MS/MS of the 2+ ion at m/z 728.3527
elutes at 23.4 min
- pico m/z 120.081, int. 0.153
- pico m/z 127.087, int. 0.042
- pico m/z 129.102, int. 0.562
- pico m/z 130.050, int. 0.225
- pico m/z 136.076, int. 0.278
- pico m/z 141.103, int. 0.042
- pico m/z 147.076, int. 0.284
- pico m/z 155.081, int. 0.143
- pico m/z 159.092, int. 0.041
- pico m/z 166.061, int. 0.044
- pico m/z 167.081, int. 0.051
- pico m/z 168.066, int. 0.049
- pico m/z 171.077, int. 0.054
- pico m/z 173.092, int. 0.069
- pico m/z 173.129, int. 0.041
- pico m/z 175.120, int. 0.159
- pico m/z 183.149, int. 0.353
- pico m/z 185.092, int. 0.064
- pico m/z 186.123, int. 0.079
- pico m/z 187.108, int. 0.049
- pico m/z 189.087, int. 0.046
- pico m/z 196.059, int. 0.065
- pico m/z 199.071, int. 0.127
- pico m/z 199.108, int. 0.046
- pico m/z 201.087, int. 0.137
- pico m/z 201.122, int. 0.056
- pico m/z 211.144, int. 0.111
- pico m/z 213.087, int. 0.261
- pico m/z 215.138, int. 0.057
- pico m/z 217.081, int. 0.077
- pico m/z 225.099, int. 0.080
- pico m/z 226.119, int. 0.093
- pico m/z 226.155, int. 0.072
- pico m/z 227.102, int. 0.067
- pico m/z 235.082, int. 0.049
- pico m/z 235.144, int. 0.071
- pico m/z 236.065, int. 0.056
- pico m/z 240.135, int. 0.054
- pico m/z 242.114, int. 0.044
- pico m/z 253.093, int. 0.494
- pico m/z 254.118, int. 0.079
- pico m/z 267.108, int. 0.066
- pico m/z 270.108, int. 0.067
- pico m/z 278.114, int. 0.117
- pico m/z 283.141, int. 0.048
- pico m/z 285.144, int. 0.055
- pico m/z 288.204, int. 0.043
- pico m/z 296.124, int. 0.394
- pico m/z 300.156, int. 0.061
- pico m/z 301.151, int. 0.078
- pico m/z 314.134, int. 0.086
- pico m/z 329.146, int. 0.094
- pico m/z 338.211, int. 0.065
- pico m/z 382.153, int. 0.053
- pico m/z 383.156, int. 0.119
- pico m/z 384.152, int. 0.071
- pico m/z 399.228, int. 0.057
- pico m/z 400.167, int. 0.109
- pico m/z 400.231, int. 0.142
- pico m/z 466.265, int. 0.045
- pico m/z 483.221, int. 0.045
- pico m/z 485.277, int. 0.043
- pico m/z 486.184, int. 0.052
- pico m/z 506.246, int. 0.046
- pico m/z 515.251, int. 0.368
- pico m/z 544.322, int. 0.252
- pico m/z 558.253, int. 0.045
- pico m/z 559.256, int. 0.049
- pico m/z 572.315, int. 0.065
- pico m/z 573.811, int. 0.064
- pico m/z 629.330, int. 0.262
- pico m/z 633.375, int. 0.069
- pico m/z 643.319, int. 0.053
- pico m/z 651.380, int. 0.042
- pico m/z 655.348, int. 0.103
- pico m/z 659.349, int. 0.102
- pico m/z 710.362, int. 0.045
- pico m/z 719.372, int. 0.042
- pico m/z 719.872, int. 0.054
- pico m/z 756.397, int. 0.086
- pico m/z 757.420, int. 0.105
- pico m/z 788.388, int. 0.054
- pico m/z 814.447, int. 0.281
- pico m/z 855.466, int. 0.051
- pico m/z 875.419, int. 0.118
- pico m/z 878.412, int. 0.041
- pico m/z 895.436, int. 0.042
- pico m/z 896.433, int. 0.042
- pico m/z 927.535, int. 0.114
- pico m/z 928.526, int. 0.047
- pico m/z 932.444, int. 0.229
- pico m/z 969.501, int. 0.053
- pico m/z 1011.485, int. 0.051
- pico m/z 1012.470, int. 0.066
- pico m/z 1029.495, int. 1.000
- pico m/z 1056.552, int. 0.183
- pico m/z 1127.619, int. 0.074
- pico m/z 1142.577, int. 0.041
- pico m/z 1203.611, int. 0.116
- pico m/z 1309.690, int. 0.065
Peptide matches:
1. DHFSNVLNEPAGR, probability 99%
Calculated mass: 1454.6902 Da
Intensity explained: 16%
Measured neutral mass: 1454.691 Da
Labelled peaks:
imm. F 120.081
y1 175.120
a2 225.099
b2-H2O 235.082
b2 253.093
b3-H2O 382.153
b3 400.167
y4 400.231
y6 643.319
y7 756.397
y8 855.466
y9 969.501
y10 1056.552
y11 1203.611

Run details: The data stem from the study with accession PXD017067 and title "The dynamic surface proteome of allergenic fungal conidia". Sample conditions: organism: Alternaria alternata; material: resting conidia. The proteins underwent trypsin digestion. Acquired on Q Exactive.